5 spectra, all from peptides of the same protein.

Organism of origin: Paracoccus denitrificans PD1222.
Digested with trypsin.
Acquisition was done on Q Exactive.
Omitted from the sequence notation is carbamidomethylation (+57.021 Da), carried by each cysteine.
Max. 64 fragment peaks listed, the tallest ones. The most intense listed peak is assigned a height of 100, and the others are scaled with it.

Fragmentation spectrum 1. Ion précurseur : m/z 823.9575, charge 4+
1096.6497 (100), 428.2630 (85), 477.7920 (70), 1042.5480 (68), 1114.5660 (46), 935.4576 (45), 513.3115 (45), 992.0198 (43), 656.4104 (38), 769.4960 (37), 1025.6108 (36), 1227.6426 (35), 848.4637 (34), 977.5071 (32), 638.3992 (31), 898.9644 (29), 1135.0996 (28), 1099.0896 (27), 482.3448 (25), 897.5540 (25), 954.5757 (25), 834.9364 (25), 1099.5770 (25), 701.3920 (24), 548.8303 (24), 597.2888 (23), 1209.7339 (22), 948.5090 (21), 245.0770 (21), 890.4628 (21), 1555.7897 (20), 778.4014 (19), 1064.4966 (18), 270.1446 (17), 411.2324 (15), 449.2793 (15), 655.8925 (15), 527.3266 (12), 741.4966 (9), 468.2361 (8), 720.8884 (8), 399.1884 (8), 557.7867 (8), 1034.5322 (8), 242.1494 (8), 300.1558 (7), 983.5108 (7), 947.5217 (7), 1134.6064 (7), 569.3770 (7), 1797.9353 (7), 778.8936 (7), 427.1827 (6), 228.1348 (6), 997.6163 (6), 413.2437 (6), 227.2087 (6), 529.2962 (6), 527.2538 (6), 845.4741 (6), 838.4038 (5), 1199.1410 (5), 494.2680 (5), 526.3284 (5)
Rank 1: RVLLSSLQGAAITSVQIDNVLHEFSSVPGVR 99%
Identified fragments:
- 428.26: y4
- 527.33: y5
- 701.39: y7
- 848.46: y8
- 977.51: y9
- 1114.57: y10
- 557.79: y10^2+
- 1227.64: y11
- 720.89: y13^2+
- 1555.79: y14
- 778.40: y14^2+
- 834.94: y15^2+
- 898.96: y16^2+
- 948.51: y17^2+
- 992.02: y18^2+
- 1042.55: y19^2+
- 1099.09: y20^2+
- 1134.61: y21^2+
- 482.34: b4
- 569.38: b5
- 656.41: b6
- 769.50: b7
- 897.55: b8
- 449.28: b8^2+
- 954.58: b9
- 477.79: b9^2+
- 1025.61: b10
- 513.31: b10^2+
- 1096.65: b11
- 548.83: b11^2+
- 1209.73: b12
- 655.89: b13^2+
- 411.23: y4-NH3
- 890.46: y16-NH3^2+
- 983.51: y18-NH3^2+
- 638.40: b6-H2O
- 741.50: a7
- 997.62: a10
- 228.13: internal VQ
- 242.15: internal LQ

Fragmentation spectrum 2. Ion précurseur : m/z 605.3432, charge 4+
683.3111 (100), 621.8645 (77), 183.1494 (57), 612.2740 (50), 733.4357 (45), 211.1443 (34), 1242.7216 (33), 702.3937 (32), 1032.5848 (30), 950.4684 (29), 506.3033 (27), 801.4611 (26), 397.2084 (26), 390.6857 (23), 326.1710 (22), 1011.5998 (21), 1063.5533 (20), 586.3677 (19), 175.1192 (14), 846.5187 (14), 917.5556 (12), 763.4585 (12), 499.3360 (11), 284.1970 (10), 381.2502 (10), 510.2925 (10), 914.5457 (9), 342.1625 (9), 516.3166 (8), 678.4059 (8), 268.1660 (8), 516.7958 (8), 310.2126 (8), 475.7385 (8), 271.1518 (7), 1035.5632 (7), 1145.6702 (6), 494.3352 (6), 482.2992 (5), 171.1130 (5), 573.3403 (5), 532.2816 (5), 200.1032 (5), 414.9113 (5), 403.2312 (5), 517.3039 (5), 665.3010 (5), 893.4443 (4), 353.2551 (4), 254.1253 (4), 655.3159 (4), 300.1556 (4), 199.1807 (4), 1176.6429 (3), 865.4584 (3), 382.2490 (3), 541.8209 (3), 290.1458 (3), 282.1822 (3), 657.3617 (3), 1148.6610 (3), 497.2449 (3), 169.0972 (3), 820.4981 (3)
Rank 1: NRPEDAPIGLIPIDAIFSPVKR 99%
Identified fragments:
- 175.12: y1
- 499.34: y4
- 586.37: y5
- 733.44: y6
- 846.52: y7
- 917.56: y8
- 1032.58: y9
- 516.80: y9^2+
- 1145.67: y10
- 573.34: y10^2+
- 1242.72: y11
- 621.86: y11^2+
- 414.91: y11^3+
- 678.41: y12^2+
- 763.46: y14^2+
- 271.15: b2
- 497.24: b4
- 612.27: b5
- 683.31: b6
- 342.16: b6^2+
- 390.69: b7^2+
- 893.44: b8
- 950.47: b9
- 475.74: b9^2+
- 1063.55: b10
- 532.28: b10^2+
- 1176.64: b11
- 254.13: b2-NH3
- 665.30: b6-H2O
- 655.32: a6
- 865.46: a8
- 1035.56: a10
- 169.10: internal AP
- 171.11: internal IG
- 183.15: internal PI-CO
- 211.14: internal PI
- 268.17: internal PIG
- 282.18: internal API
- 284.20: internal IGL
- 300.16: internal IDA
- 326.17: internal PID
- 381.25: internal PIGL
- 397.21: internal DAPI
- 494.34: internal PIGLI
- 510.29: internal PIDAI
- 657.36: internal PIDAIF
Probably mixed in: GAAPLVWLLDR [z=2] - b3 200.10, y2 290.15, y3 403.23, y4 516.32, y5 702.39, y6 801.46, y7 914.55, y8 1011.60

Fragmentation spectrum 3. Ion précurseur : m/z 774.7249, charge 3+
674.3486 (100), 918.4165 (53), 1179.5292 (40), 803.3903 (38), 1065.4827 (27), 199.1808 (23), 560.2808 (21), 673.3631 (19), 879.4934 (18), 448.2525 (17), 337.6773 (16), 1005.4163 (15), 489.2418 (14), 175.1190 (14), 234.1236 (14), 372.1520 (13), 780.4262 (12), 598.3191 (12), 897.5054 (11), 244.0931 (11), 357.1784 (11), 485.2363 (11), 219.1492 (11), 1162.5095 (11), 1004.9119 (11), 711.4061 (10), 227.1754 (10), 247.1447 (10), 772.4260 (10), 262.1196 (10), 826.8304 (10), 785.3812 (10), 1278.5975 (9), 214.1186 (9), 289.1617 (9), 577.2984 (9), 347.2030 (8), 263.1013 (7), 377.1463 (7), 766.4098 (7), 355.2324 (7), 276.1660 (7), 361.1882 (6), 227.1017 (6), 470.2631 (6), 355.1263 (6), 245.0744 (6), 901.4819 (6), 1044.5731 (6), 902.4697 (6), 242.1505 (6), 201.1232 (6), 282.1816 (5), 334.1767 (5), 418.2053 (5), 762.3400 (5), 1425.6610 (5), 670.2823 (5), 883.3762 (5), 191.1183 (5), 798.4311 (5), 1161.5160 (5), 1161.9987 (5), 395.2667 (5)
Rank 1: IIQDQLSVFVNFDEPETATR 99%
Identified fragments:
- 175.12: y1
- 276.17: y2
- 347.20: y3
- 448.25: y4
- 577.30: y5
- 674.35: y6
- 337.68: y6^2+
- 803.39: y7
- 918.42: y8
- 1065.48: y9
- 1179.53: y10
- 1278.60: y11
- 1425.66: y12
- 227.18: b2
- 355.23: b3
- 470.26: b4
- 598.32: b5
- 711.41: b6
- 798.43: b7
- 897.51: b8
- 1044.57: b9
- 785.38: y7-H2O
- 1161.52: y10-H2O
- 1162.51: y10-NH3
- 780.43: b7-H2O
- 879.49: b8-H2O
- 199.18: a2
- 201.12: internal LS
- 214.12: internal VN
- 219.15: internal VF-CO
- 227.10: internal EP
- 234.12: internal NF-CO
- 242.15: internal IQ
- 244.09: internal QD
- 247.14: internal VF
- 262.12: internal NF
- 263.10: internal FD
- 334.18: internal SVF
- 357.18: internal IQD
- 361.19: internal FVN
- 372.15: internal QDQ
- 377.15: internal NFD
- 485.24: internal IQDQ
Probably mixed in: NHGDSFHDPDHSYAALAGDLAEVIAAEGGR [z=4] - y3 289.16, y4 418.21, y5 489.24, y6 560.28, y7 673.36

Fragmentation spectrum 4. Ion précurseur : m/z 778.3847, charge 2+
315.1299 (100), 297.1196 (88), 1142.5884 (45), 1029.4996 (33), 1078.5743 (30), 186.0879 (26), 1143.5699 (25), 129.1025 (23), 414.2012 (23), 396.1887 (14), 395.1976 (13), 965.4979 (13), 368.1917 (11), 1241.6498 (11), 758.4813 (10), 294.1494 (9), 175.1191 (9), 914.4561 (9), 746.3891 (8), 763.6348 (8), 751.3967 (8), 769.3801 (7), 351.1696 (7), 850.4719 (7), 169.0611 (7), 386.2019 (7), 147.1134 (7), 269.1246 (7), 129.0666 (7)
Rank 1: EGQVLDYDKLTM(ox)K 99%
Identified fragments:
- 147.11: y1
- 294.15: y2
- 395.20: y3
- 751.40: y6
- 914.46: y7
- 1029.50: y8
- 1142.59: y9
- 1241.65: y10
- 315.13: b3
- 414.20: b4
- 129.10: y1-H2O
- 850.47: y7-CH4SO
- 965.50: y8-CH4SO
- 169.06: b2-H2O
- 297.12: b3-H2O
- 396.19: b4-H2O
- 1143.57: b10-H2O
- 386.20: a4
- 746.39: p-CH4SO^2+
- 769.38: p-H2O^2+
- 186.09: internal GQ

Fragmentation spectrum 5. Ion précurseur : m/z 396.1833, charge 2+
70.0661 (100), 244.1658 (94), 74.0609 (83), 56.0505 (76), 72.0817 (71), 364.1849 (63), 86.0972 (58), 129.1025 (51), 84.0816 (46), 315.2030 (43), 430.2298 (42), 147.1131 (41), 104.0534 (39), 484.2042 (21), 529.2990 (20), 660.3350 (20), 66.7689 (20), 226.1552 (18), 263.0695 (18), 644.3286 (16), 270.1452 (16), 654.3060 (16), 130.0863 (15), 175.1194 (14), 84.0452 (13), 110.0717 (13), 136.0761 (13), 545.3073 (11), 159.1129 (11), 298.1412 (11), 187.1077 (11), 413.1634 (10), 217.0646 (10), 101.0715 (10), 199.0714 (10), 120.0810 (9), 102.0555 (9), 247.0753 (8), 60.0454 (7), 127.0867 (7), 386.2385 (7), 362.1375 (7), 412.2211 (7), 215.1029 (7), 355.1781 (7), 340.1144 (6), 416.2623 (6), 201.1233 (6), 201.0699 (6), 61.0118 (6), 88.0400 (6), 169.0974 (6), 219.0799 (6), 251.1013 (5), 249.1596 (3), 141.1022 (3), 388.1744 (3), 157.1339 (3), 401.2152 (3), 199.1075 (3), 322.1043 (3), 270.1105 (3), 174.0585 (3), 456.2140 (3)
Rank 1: M(ox)DVDAPK 99%
Identified fragments:
- 147.11: y1
- 244.17: y2
- 315.20: y3
- 430.23: y4
- 529.30: y5
- 644.33: y6
- 263.07: b2
- 362.14: b3
- 129.10: y1-H2O
- 130.09: y1-NH3
- 226.16: y2-H2O
- 412.22: y4-H2O
- 199.07: b2-CH4SO
- 298.14: b3-CH4SO
- 484.20: b5-CH4SO
- 364.18: p-CH4SO^2+
- 141.10: internal AP-CO
- 169.10: internal AP
- 187.11: internal DV-CO
- 215.10: internal DV
- 70.07: P immonium
- 72.08: V immonium
- 84.08: K-NH3 immonium
- 88.04: D immonium
- 104.05: M immonium

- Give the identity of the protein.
  DNA-directed RNA polymerase subunit alpha (rpoA, A1B052).

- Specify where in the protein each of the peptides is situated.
  RVLLSSLQGAAITSVQIDNVLHEFSSVPGVR (48-78), MDVDAPK (95-101), NRPEDAPIGLIPIDAIFSPVKR (160-181), EGQVLDYDKLTMK (191-203), IIQDQLSVFVNFDEPETATR (222-241).

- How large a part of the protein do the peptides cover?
  Covered: 93 of 338 residues = 28%.